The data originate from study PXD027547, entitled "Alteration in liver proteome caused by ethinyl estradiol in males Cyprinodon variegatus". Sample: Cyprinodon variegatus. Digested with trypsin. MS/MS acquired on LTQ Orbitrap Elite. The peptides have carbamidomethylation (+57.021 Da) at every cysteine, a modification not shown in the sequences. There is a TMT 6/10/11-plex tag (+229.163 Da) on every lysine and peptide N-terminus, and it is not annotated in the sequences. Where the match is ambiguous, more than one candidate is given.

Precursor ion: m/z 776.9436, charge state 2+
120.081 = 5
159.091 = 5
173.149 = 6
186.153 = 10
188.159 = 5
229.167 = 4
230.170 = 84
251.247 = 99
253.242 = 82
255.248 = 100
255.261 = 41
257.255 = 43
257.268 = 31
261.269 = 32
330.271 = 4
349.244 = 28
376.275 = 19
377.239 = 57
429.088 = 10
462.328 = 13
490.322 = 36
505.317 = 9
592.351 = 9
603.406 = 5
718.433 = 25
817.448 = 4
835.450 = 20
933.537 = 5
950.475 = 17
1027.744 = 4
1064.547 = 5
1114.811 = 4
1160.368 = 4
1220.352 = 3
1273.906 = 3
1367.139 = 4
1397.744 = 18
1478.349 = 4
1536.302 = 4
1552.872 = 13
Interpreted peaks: 120.08 Imm-F, 159.09 Imm-W, 230.17 intact tag, 349.24 a1, 376.28 y1, 377.24 b1, 462.33 a2, 490.32 b2, 505.32 y2, 592.35 y3, 603.41 b3, 718.43 b4, 835.45 y5, 950.48 y6, 1552.87 parent
Top candidate: FIIDGWSEK 99%
Mods: only the fixed ones
Explained intensity: 39%
Backbone bonds with an ion: 7 of 8
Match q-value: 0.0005
Source protein: Hydroxyacyl-coenzyme A dehydrogenase, mitochondrial (A0A3Q2DM26)
Residues whose order the peaks leave open: G5-W6